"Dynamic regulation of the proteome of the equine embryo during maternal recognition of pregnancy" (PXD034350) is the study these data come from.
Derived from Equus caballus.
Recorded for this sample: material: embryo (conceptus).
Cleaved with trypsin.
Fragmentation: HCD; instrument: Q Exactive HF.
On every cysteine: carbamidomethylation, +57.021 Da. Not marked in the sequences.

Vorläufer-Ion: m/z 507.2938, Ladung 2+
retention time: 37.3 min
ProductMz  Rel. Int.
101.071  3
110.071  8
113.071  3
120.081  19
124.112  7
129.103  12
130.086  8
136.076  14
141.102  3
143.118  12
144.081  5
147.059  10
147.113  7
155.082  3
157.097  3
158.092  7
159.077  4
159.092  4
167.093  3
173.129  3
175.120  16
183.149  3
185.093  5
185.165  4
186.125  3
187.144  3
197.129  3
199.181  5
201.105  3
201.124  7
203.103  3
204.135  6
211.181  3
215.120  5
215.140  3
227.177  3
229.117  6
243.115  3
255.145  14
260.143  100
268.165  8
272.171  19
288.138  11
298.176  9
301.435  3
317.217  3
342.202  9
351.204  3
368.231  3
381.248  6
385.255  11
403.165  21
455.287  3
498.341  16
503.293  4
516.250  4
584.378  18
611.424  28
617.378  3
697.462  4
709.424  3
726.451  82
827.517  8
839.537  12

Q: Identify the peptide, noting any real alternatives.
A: (carb)-MIDLIIPR
Match confidence: probable, 85%
Other candidates: something else (outside chance, 15%)

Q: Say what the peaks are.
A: 147.06 is a1, 158.09 is y1-NH3, 175.12 is y1, 199.18 is int LI-CO, 201.12 is int ID-CO, 227.18 is int LI, 229.12 is int ID, 255.15 is y2-NH3, 260.14 is a2, 272.17 is y2, 288.14 is b2, 342.20 is int IDL, 368.23 is y3-NH3, 385.26 is y3, 403.17 is b3, 455.29 is int IDLI, 498.34 is y4, 516.25 is b4, 611.42 is y5, 709.42 is y6-NH3, 726.45 is y6, 839.54 is y7